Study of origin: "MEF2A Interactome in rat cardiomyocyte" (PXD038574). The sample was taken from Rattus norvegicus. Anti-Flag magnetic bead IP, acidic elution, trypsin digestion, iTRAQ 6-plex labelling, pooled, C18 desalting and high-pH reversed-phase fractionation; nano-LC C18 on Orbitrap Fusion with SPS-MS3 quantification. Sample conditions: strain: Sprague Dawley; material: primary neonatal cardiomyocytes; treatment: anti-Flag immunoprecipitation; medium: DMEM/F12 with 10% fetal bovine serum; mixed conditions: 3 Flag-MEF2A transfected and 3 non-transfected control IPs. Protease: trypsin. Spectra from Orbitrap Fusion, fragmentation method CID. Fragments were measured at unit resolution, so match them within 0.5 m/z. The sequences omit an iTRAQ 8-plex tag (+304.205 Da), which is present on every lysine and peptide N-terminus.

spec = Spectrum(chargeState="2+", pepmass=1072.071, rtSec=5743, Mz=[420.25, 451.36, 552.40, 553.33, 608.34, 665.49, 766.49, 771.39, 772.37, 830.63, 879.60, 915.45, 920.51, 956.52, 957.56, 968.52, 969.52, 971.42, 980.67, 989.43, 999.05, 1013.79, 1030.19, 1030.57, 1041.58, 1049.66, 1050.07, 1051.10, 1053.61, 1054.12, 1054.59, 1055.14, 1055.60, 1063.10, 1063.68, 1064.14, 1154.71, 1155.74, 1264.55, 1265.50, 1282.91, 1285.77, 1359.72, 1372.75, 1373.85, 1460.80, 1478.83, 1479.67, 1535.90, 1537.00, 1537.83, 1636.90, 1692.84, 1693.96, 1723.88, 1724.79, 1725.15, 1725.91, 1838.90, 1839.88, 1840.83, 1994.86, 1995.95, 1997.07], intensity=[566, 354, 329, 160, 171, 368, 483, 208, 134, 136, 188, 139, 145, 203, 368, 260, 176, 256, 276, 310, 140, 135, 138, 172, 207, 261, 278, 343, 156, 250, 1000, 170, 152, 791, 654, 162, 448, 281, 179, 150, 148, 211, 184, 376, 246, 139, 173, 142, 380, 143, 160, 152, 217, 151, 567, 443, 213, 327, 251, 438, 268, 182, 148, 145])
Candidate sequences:
- DSTYSMSSTLTLTK (0.99)
Modifications: only the fixed ones; Monoisotopic mass: 2142.1340 Da; Explained intensity: 55%; Backbone bonds with an ion: 12 of 13; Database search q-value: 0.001; Order taken from the database: none
Peak identities:
b1 420.25
y1 451.36
y2 552.40
y2 isotope 553.33
b3 608.34
y3 665.49
y4 766.49
b4 771.39
b4 isotope 772.37
y5 879.60
b6-18 971.42
y6 980.67
b6 989.43
y7-18 1049.66
prec-18^2+ 1063.10
y8 1154.71
y8 isotope 1155.74
b9 1264.55
b9 isotope 1265.50
y9 1285.77
b10-18 1359.72
y10 1372.75
y10 isotope 1373.85
b11-18 1460.80
b11 1478.83
b11 isotope 1479.67
y11 1535.90
y11 isotope 1537.00
y12 1636.90
b13 1692.84
b13 isotope 1693.96
y13 1723.88
y13 isotope 1724.79